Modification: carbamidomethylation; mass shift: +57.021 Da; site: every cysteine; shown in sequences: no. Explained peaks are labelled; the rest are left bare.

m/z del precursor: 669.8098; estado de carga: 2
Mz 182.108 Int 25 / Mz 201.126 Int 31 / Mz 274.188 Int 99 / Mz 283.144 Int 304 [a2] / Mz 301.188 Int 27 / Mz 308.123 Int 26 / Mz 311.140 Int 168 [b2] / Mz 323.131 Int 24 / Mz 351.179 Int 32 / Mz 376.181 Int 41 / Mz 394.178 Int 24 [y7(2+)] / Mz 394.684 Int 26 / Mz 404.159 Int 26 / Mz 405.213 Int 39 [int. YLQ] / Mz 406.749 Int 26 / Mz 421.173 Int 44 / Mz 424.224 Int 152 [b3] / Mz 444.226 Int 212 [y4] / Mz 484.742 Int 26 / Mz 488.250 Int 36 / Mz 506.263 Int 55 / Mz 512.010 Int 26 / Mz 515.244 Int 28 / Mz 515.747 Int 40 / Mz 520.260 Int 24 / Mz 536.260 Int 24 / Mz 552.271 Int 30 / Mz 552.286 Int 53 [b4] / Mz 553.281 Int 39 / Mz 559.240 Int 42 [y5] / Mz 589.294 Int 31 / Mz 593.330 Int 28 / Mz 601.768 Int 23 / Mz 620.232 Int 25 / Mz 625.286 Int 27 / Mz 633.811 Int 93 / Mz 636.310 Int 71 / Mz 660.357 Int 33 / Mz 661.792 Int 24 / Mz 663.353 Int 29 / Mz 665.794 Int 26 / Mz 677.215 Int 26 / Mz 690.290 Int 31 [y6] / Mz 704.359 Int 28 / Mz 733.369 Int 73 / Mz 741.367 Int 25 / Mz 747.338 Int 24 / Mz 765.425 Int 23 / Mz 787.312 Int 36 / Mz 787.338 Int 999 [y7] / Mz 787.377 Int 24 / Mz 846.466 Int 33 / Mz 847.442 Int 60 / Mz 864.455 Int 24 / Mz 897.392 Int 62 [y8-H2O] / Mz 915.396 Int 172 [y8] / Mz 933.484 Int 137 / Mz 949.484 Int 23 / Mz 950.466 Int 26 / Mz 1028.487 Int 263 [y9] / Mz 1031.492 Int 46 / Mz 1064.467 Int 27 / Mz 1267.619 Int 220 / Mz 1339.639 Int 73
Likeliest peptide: FYLQPMDGPDR, near certain
Calculated mass: 1337.6074 Da | Precursor mass error: -1.8 ppm | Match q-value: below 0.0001 | Precursor neutral mass: 1337.605 Da

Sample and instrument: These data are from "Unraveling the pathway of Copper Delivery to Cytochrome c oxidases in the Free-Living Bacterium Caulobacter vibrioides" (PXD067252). In terms of species, the sample is from Caulobacter vibrioides NA1000. The sample: strain: NA1000; material: whole cells. The peptides come from proteins digested with trypsin. Mass spectrometer used: timsTOF Pro.